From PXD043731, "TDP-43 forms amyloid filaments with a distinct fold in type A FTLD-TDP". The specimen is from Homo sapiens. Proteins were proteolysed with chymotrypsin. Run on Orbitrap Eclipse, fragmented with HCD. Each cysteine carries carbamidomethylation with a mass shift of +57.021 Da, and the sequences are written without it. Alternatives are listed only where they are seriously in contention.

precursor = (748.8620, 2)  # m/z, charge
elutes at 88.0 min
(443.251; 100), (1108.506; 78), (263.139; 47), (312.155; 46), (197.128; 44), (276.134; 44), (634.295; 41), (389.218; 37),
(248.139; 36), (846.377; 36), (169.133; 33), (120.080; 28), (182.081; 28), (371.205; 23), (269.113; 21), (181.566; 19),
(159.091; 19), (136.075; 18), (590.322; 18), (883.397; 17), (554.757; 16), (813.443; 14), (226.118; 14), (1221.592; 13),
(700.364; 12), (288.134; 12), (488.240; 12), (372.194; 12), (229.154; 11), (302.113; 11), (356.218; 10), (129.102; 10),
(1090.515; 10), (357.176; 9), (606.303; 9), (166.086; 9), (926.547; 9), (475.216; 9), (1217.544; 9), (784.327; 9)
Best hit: QFLPQVN(+0.98)GHPDPF [0.95]
Formula: C70H97N17O20; Precursor mass error: -0.1 ppm; Intensity explained: 45%; Cleavages seen: 7 of 12; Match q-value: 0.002; Protein: Tyrosine-protein phosphatase non-receptor type 9 (PTPN9, P43378); Residues: 249-261; Organism: Homo sapiens; Precursor neutral mass: 1495.709 Da; Order not fixed by the main ion series: Q1-F2, P4-Q5, N7-H9, P10-D11
Peaks accounted for:
y1	166.09
y2	263.14
y4	475.22
y7	784.33
y8	883.40
y10	1108.51
y10^2+	554.76
y11	1221.59
b2	276.13
b3	389.22
b3-H2O	371.21
b3-NH3	372.19
a2	248.14
internal-PQ	226.12
internal-PQVN(+0.98)GH	634.30
F immonium	120.08